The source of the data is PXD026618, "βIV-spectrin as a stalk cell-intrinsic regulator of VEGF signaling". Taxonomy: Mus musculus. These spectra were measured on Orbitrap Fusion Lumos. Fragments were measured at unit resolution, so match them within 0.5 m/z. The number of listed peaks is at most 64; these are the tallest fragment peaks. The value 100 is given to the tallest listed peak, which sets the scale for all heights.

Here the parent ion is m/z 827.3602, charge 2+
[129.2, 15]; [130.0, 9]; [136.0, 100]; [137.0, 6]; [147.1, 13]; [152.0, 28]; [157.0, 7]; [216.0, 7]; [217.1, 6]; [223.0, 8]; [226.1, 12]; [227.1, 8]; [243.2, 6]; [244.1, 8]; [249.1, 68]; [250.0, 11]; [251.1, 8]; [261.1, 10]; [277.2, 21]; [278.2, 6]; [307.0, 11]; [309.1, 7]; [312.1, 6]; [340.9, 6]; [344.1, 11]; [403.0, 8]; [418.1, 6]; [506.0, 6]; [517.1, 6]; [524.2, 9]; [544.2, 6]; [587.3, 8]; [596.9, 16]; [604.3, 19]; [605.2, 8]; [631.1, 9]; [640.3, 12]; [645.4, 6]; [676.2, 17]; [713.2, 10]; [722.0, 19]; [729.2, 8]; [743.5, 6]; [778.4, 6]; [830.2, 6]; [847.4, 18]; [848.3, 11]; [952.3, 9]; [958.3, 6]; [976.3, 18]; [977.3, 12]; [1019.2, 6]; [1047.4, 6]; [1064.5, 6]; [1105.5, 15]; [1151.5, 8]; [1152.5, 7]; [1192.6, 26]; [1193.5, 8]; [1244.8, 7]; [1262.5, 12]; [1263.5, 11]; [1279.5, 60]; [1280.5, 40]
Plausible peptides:
* LYSSEESRPYT[Phospho]NK (confidence 55%)
* LYSSEES[Phospho]RPYTNK (confidence 40%)
These differ only in where the modification sits.
Protein: Cyclin-dependent kinase 13 (Cdk13, Q69ZA1)
Location: 861-873
Taxon: Mus musculus
Precursor neutral mass: 1652.706 Da
Ions assigned (best match):
[129.2, 15] y1-H2O; [130.0, 9] none; [136.0, 100] imm Y; [137.0, 6] none; [147.1, 13] y1; [152.0, 28] none; [157.0, 7] none; [216.0, 7] none; [217.1, 6] none; [223.0, 8] none; [226.1, 12] none; [227.1, 8] none; [243.2, 6] y2-H2O; [244.1, 8] y2-NH3; [249.1, 68] a2; [250.0, 11] none; [251.1, 8] none; [261.1, 10] y2; [277.2, 21] b2; [278.2, 6] none; [307.0, 11] none; [309.1, 7] none; [312.1, 6] none; [340.9, 6] none; [344.1, 11] y3-H3PO4; [403.0, 8] none; [418.1, 6] none; [506.0, 6] none; [517.1, 6] none; [524.2, 9] none; [544.2, 6] none; [587.3, 8] y4-H2O; [596.9, 16] y10-H3PO4++; [604.3, 19] y5-H3PO4; [605.2, 8] none; [631.1, 9] none; [640.3, 12] y11-H3PO4++; [645.4, 6] none; [676.2, 17] none; [713.2, 10] none; [722.0, 19] y12-H3PO4++; [729.2, 8] none; [743.5, 6] none; [778.4, 6] b7-H2O; [830.2, 6] none; [847.4, 18] y7-H3PO4; [848.3, 11] y7-H3PO4 M+1; [952.3, 9] b8; [958.3, 6] none; [976.3, 18] y8-H3PO4; [977.3, 12] y8-H3PO4 M+1; [1019.2, 6] none; [1047.4, 6] none; [1064.5, 6] none; [1105.5, 15] y9-H3PO4; [1151.5, 8] none; [1152.5, 7] none; [1192.6, 26] y10-H3PO4; [1193.5, 8] y10-H3PO4 M+1; [1244.8, 7] none; [1262.5, 12] none; [1263.5, 11] none; [1279.5, 60] y11-H3PO4; [1280.5, 40] y11-H3PO4 M+1